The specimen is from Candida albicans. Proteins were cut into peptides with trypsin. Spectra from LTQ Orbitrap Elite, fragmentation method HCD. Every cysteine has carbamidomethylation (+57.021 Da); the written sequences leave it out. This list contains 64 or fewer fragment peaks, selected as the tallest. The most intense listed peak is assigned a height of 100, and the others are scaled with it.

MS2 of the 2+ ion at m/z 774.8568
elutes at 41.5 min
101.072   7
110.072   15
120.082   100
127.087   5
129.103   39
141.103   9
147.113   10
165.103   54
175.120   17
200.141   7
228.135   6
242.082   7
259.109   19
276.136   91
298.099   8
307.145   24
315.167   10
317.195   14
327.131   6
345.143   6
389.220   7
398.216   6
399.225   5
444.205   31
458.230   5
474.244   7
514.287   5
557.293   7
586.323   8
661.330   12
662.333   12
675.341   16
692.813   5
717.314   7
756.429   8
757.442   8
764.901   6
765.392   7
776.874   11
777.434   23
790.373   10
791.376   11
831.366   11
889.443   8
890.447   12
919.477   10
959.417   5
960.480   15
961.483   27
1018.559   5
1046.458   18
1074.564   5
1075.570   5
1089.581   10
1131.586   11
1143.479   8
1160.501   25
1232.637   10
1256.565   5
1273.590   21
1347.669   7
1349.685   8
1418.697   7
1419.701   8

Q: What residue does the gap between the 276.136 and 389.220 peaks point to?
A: A residue mass of 113.084, that of leucine or isoleucine (L/I), matches the observed gap of 113.084.

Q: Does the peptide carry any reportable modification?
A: Nope.

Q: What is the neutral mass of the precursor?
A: Take the m/z, subtract 1.00728, multiply what remains by 2, and you get 1547.699 Da.

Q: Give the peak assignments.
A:
- imm. F, 120.082
- b(2), 276.136
- y(1)-H2O, 129.103
- y(3), 444.205
- y(9), 1160.501
- y(2), 307.145
- y(10), 1273.590
- b(2)-NH3, 259.109
- y(8), 1046.458
- imm. H, 110.072
- y(6), 831.366
- int(INS), 315.167
- y(1), 147.113
- int(HC), 298.099
- y(9)-NH3, 1143.479
- int(IN-CO), 200.141
- y(4), 557.293
- imm. Q, 101.072
- b(3), 389.220
- int(IN), 228.135
- y(10)-NH3, 1256.565
- y(11)-NH3++, 692.813
- y(7), 959.417

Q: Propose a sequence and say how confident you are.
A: FQINSQNCIHCK (confidence 99%)

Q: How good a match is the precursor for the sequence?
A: The calculated m/z is 774.8559, so the error is +1.1 ppm.

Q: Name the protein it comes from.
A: Electron transfer flavoprotein-ubiquinone oxidoreductase (CAALFM_C501960CA, A0A1D8PNB3), residues 589 to 600.

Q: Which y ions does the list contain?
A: y1, y2, y3, y4, y6, y7, y8, y9 and y10.